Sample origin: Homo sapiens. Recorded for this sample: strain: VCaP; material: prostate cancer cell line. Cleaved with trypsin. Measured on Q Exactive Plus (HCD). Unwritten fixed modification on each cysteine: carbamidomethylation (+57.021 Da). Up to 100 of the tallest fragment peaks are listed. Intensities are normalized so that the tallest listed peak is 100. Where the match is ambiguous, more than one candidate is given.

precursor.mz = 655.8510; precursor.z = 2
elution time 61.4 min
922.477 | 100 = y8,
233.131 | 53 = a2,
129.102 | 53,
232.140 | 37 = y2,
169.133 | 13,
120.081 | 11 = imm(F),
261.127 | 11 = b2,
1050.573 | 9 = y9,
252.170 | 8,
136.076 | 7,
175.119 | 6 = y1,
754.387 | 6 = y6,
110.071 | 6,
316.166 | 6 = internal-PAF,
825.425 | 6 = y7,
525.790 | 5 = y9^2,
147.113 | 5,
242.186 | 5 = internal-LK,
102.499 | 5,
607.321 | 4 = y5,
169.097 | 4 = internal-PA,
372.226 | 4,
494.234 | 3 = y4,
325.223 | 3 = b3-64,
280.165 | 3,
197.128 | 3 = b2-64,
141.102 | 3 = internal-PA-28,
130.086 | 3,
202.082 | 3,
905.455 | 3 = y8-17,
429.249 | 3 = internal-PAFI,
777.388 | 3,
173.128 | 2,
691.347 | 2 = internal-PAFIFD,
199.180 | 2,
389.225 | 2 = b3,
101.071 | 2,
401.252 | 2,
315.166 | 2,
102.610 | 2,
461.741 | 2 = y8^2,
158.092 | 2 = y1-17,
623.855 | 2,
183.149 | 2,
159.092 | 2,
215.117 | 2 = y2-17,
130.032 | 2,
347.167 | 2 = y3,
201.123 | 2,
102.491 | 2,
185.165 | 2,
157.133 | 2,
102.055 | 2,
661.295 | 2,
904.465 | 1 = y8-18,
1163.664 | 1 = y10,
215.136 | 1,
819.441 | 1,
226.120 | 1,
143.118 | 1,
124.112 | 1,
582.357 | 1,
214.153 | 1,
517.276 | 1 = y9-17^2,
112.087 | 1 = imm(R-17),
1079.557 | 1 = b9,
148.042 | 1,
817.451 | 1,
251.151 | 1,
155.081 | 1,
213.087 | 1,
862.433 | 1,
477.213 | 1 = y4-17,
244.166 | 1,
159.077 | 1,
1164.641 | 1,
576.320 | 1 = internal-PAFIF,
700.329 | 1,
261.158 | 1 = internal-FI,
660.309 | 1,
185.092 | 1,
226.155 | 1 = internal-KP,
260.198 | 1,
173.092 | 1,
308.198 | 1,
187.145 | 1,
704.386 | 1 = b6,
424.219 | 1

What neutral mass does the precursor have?
1309.687 Da. Working: subtract the proton mass 1.00728 from the m/z, then multiply by 2.

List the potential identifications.
M[Oxidation]LKPAFIFDGR
Chance of being right: 99%
Other possibilities: none in contention